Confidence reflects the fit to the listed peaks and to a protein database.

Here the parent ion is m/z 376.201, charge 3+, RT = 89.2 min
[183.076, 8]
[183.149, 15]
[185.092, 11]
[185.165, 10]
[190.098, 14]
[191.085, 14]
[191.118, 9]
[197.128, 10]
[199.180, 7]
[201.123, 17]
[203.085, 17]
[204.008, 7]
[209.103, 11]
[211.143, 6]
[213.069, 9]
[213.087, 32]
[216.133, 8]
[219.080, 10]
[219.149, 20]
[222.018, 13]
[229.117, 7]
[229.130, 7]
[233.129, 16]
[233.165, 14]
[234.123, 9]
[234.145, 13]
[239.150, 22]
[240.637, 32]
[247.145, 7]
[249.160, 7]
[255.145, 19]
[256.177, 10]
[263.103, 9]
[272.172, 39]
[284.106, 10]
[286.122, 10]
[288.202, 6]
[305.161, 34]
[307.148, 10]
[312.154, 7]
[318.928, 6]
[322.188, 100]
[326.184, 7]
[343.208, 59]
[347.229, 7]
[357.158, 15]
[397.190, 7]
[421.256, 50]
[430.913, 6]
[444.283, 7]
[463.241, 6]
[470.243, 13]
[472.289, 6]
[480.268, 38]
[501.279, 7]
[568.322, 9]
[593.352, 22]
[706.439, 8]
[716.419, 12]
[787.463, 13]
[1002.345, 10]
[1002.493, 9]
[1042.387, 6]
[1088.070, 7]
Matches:
* MAM[Oxidation]ALLHAPR, 65%
* M[Oxidation]AMALLHAPR, 35%
Same sequence; the site is what is uncertain.
Neutral mass: 1125.581 Da
Explained peaks, taking the likeliest candidate:
mz,ion
203.085,b2
240.637,y4^2
255.145,y2-NH3
272.172,y2
286.122,b3-CH4SO
322.188,int. LHA
326.184,y3-NH3
343.208,y3
357.158,b4-CH4SO
463.241,y4-NH3
470.243,b5-CH4SO
480.268,y4
593.352,y5
706.439,y6

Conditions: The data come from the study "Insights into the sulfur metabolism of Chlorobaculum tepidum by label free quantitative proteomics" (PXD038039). Organism: Chlorobaculum tepidum TLS. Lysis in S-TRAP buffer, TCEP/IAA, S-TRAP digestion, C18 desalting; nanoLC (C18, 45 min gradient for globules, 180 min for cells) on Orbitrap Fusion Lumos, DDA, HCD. Experimental condition: material: whole cell lysate; time: 40 hours post incubation. Protease used: trypsin. The experiment used HCD for fragmentation.